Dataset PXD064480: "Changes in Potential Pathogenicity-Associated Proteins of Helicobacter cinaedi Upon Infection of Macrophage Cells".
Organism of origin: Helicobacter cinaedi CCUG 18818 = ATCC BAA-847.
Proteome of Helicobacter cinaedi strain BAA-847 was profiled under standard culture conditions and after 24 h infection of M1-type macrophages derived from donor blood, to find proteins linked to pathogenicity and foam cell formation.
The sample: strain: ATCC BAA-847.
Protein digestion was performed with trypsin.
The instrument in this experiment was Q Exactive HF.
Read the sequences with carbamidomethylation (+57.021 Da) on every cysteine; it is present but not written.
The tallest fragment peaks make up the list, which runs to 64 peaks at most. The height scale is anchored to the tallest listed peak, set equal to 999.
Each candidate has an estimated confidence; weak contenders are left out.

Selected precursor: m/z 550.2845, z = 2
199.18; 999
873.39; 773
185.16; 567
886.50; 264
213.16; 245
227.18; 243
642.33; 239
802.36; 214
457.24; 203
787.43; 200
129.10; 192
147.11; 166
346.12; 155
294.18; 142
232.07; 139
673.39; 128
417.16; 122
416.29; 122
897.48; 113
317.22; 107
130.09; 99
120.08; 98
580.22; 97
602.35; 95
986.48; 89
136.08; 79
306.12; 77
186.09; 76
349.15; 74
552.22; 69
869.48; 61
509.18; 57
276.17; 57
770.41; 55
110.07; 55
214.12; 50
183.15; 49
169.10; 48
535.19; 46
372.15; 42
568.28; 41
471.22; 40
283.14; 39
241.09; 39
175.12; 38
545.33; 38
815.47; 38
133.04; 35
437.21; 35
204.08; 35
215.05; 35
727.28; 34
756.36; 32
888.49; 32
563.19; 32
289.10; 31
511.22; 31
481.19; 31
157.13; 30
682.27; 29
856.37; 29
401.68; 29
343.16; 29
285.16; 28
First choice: LIACGQYFK, 99%
Mods: only the fixed ones; Elemental formula: C51H78N12O13S; Precursor error: +1.1 ppm; Species: Helicobacter cinaedi
Ions assigned:
199.18; 999 (a2)
873.39; 773 (y7)
185.16; 567 (n/a)
886.50; 264 (n/a)
213.16; 245 (n/a)
227.18; 243 (b2)
642.33; 239 (y5)
802.36; 214 (y6)
457.24; 203 (y3)
787.43; 200 (n/a)
129.10; 192 (y1-H2O)
147.11; 166 (y1)
346.12; 155 (CGQ internal)
294.18; 142 (y2)
232.07; 139 (AC internal)
673.39; 128 (n/a)
417.16; 122 (ACGQ internal)
416.29; 122 (n/a)
897.48; 113 (n/a)
317.22; 107 (n/a)
130.09; 99 (y1-NH3)
120.08; 98 (immonium F)
580.22; 97 (n/a)
602.35; 95 (n/a)
986.48; 89 (y8)
136.08; 79 (immonium Y)
306.12; 77 (n/a)
186.09; 76 (GQ internal)
349.15; 74 (GQY internal)
552.22; 69 (n/a)
869.48; 61 (n/a)
509.18; 57 (CGQY internal)
276.17; 57 (y2-H2O)
770.41; 55 (n/a)
110.07; 55 (n/a)
214.12; 50 (n/a)
183.15; 49 (n/a)
169.10; 48 (n/a)
535.19; 46 (n/a)
372.15; 42 (n/a)
568.28; 41 (y4-NH3)
471.22; 40 (n/a)
283.14; 39 (n/a)
241.09; 39 (n/a)
175.12; 38 (n/a)
545.33; 38 (n/a)
815.47; 38 (n/a)
133.04; 35 (immonium C(cam))
437.21; 35 (n/a)
204.08; 35 (AC-CO internal)
215.05; 35 (n/a)
727.28; 34 (n/a)
756.36; 32 (n/a)
888.49; 32 (n/a)
563.19; 32 (n/a)
289.10; 31 (ACG internal)
511.22; 31 (n/a)
481.19; 31 (n/a)
157.13; 30 (n/a)
682.27; 29 (n/a)
856.37; 29 (y7-NH3)
401.68; 29 (y6++)
343.16; 29 (n/a)
285.16; 28 (n/a)